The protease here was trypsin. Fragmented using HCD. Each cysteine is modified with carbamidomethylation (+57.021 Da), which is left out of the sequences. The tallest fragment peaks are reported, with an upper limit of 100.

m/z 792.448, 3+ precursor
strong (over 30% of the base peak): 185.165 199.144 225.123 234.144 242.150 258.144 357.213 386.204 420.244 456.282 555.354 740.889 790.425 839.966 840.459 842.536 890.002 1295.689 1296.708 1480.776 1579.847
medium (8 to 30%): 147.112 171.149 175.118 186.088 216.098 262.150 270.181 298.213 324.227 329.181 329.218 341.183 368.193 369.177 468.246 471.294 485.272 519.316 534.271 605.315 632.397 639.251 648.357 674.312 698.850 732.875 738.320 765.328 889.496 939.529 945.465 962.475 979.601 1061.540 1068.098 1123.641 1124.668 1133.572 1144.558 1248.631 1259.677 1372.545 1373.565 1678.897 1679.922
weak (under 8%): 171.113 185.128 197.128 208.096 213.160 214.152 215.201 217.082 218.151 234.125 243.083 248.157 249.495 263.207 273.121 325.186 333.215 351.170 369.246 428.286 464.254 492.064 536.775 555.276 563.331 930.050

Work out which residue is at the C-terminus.
K (lysine).

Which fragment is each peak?
147.11 = y1+ +K; 234.14 = y2+ +S; 333.22 = y3+ +V; 420.24 = y4+ +S; 519.32 = y5+ +V; 632.40 = y6+ +I; 842.54 = y8+ +PI; 979.60 = y9+ +H; 1123.64 = y11+ +GS; 1295.69 = y13+ +GD; 648.36 = y13++; 1480.78 = y15+ +GQ; 740.89 = y15++; 1579.85 = y16+ +V; 790.43 = y16++; 1678.90 = y17+ +V; 839.97 = y17++; 889.50 = y18++ +V; 242.15 = b2+ +IQ; 329.18 = b3+ +S; 386.20 = b4+ +G; 225.12 = b2-NH3+; 368.19 = b4-H2O+; 369.18 = b4-NH3+; 214.15 = a2+; 171.11 = int GI; 171.15 = int VV-CO; 185.17 = int IV-CO; 186.09 = int GQ; 199.14 = int VV; 213.16 = int IV; 216.10 = int QS; 258.14 = int SGI; 270.18 = int GIV; 273.12 = int QSG; 298.21 = int VVV; 324.23 = int PII; 357.21 = int SGIV; 890.00 = y18++ M+1

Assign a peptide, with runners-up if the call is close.
1. IQSGIVVVVGQGDGSHPIIVSVSK (prob. 98%)

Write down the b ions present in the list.
b2, b3 and b4.

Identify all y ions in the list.
y1, y2, y3, y4, y5, y6, y8, y9, y11, y13, y15, y16, y17 and y18.

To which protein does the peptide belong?
Alanine--tRNA ligase (alaS, P61698, Bdellovibrio bacteriovorus), residues 831 to 854.

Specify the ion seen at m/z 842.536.
What appears at m/z 842.536 is y8+, namely the last 8 residues (PIIVSVSK), charge 1+.